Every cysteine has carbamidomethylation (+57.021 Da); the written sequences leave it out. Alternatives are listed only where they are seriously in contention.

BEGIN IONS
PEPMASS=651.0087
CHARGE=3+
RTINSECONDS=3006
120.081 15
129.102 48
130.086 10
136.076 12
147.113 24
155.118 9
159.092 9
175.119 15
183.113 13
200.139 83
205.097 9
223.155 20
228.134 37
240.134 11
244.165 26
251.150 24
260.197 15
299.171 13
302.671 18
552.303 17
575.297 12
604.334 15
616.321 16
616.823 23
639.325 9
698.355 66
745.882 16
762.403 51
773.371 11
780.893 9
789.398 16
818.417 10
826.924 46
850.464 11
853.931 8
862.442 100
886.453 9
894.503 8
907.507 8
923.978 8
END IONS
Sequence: NLAEKYQ(deam)TVIADICRR
Assignment confidence: very high
Monoisotopic mass: 1949.9993 Da | Mass error: +2.5 ppm | Cleavages seen: 8 of 15 | Species: Homo sapiens | Residues whose order the peaks leave open: N1-L2, Y6-Q7, T8-A11, I13-R15
Peak assignments: immonium Y at 136.076; y1+ at 175.119; a2+ at 200.139; b2+ at 228.134; b3+ at 299.171; y4++ at 302.671; y9++ at 552.303; y14+++ at 575.297; y4+ at 604.334; b11++ at 616.823; y11++ at 698.355; y12++ at 762.403; y6-NH3+ at 773.371; y13-NH3++ at 818.417; y13++ at 826.924; y14-NH3++ at 853.931; y14++ at 862.442; y7-NH3+ at 886.453

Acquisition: Sample source (organism): Homo sapiens. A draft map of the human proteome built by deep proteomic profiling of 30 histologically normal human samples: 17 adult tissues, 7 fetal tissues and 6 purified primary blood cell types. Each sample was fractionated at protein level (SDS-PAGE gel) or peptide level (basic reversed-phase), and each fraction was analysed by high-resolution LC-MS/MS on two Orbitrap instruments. Experimental condition: clinical group: histologically normal; time: fetal; material: testis; extract: basic reversed-phase peptide fractionation; method: basic reversed-phase fractionation, LTQ Orbitrap Elite; fraction: 11. Protease: trypsin. Ions fragmented via HCD.